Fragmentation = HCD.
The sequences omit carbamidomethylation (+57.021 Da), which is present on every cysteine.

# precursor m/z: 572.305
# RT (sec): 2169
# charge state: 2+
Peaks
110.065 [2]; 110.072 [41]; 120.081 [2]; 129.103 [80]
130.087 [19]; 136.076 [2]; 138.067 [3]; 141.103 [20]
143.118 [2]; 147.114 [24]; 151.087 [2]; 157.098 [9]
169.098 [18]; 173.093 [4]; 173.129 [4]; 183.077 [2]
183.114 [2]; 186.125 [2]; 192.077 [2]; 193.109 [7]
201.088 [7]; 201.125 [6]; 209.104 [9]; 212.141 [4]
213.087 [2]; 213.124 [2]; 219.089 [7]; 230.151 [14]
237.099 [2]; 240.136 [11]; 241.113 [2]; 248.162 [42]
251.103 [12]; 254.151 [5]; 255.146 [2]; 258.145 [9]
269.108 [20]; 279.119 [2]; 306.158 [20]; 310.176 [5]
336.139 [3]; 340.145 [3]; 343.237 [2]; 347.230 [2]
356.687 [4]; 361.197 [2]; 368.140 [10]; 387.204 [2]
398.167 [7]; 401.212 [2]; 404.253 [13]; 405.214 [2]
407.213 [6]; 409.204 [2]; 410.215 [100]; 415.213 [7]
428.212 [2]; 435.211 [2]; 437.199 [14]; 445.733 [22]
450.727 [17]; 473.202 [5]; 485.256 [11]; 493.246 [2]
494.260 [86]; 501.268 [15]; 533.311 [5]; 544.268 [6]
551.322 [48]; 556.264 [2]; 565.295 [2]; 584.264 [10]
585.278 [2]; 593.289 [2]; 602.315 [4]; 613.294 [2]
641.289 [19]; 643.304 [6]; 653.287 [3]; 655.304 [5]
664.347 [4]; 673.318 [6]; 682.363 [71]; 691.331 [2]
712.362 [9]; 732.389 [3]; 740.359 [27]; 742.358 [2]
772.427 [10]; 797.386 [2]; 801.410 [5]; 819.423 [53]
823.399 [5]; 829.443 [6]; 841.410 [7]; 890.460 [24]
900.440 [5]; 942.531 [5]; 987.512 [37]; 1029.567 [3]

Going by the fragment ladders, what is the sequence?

The 2+ precursor ion, m/z 572.305, has neutral mass 1142.595 Da.

y-ion series, C-terminus onward, starting at 19.018 (water plus a proton):
y1 147.114: +128.096 = K
y2 248.162: +101.048 = T
y3 347.230: +99.068 = V
y4 404.253: +57.023 = G
y5 551.322: +147.069 = F
y6 682.363: +131.041 = M
y7 819.423: +137.060 = H
y8 890.460: +71.037 = A
y9 987.512: +97.052 = P
Remainder from the last y ion to MH+: 156.09 = maybe R, or G + V; order not shown

b series read N-terminus first; origin at a proton (1.007):
b? 157.098: +156.091 = maybe R, or G + V; order not shown
b? 254.151: +97.053 = P
b? 593.289: +339.138 = an unassigned stretch
b? 740.359: +147.070 = F
b? 797.386: +57.027 = G
Whole peptide (MH+, less water) minus the last b ion: 328.21 = an unassigned stretch

Putting the steps together: [gap 156.091]PAHMFGVTK. This is not a full sequence.

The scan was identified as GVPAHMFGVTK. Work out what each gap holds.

GV accounts for the 156.091 gap (calc. 156.090).
The peptide's calculated mass is 1142.591 Da.

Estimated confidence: 99%
Annotation:
110.072 H immonium
120.081 F immonium
129.103 a_2
130.087 y_1-NH3
141.103 int. PA-CO
147.114 y_1
157.098 b_2
169.098 int. PA
173.129 int. VT-CO
183.114 int. VT-H2O
201.125 int. VT
209.104 int. AH
230.151 y_2-H2O
240.136 int. GVT-H2O
241.113 int. HM-CO
248.162 y_2
254.151 b_3
258.145 int. GVT
269.108 int. HM
279.119 int. MF
306.158 int. PAH
336.139 int. MFG
340.145 int. AHM
347.230 y_3
401.212 y_7-H2O++
404.253 y_4
405.214 int. FGVT
410.215 y_7++
435.211 int. MFGV
437.199 int. PAHM
445.733 y_8++
473.202 int. HMFG
485.256 y_9-H2O++
494.260 y_9++
533.311 y_5-H2O
551.322 y_5
565.295 a_6
584.264 int. PAHMF
593.289 b_6
641.289 int. PAHMFG
664.347 y_6-H2O
682.363 y_6
712.362 a_7
740.359 b_7
797.386 b_8
801.410 y_7-H2O
819.423 y_7
890.460 y_8
987.512 y_9